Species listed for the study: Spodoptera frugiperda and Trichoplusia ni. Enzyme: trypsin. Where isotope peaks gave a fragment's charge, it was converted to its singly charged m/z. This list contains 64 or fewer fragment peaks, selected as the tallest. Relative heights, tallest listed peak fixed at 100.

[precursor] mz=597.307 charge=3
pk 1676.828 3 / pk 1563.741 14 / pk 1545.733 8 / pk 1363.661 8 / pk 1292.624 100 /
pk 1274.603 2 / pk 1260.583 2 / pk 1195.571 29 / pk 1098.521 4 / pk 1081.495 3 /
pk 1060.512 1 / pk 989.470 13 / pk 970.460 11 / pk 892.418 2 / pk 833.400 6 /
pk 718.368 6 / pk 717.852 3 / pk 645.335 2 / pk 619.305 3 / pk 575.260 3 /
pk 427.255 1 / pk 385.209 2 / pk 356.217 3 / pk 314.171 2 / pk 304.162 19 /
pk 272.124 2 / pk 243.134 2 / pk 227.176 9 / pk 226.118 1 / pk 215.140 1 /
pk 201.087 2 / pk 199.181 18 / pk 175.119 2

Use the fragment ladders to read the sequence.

The neutral mass calculated from the precursor m/z 597.307 and charge 3+ is 1788.899 Da.

Take water plus a proton (19.018) as the start and read the y series from the C-terminus:
y1 175.119: +156.101 = R
y2 304.162: +129.043 = E
y? 619.305: +315.143 = an unassigned stretch
y? 718.368: +99.063 = V
y? 833.400: +115.032 = D
y? 970.460: +137.060 = H
y? 1098.521: +128.061 = Q
y? 1195.571: +97.050 = P
y? 1292.624: +97.053 = P
y? 1363.661: +71.037 = A
y? 1563.741: +200.080 = possibly A + E
y? 1676.828: +113.087 = L/I
Delta (MH+ - last y): 113.08 = L/I

b series, reading in from the N-terminus, initial value a proton (1.007):
b2 227.176: +226.169 = perhaps L/I + L/I
b3 356.217: +129.041 = E
b4 427.255: +71.038 = A

The steps fix LLEAAPPQHDV(315.143 Da)ER, where a mass stands for residues that they leave open. Each L may be isoleucine.

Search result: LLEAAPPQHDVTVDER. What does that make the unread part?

Gap 315.143 -> TVD (315.143)
Calculated mass 1788.901 Da; observed 1788.899 Da.

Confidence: 99%
Peak annotations:
  175.119 y1
  199.181 a2
  201.087 internal EA
  215.140 internal LE-CO
  226.118 internal PQ
  227.176 b2
  243.134 internal LE
  272.124 internal EAA
  304.162 y2
  314.171 internal LEA
  356.217 b3
  385.209 internal LEAA
  427.255 b4
  575.260 internal PPQHD
  619.305 y5
  717.852 y13(2+)
  718.368 y6
  833.400 y7
  970.460 y8
  1081.495 y9-NH3
  1098.521 y9
  1195.571 y10
  1274.603 y11-H2O
  1292.624 y11
  1363.661 y12
  1545.733 y14-H2O
  1563.741 y14
  1676.828 y15